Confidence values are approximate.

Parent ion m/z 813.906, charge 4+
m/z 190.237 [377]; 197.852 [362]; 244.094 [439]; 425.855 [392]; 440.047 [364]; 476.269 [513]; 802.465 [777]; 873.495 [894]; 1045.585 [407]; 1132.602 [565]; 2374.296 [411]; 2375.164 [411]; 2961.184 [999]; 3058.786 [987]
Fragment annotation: {"y4": 476.27, "y7": 802.47, "y8": 873.50, "y10": 1045.59, "y11": 1132.60, "b3-H2O": 244.09}
Best hit: SSSSEPSATAKQTTTSNGPTTVSTAAQVVTVEK, probability 0.60
Observed mass: 3251.595 Da

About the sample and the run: Sample: Caenorhabditis elegans. Recorded for this sample: material: embryos; treatment: heat stress (26 °C); extract: GFP-Trap immunoprecipitation. Protease: trypsin. Fragmentation: HCD; instrument: Orbitrap Exploris 480.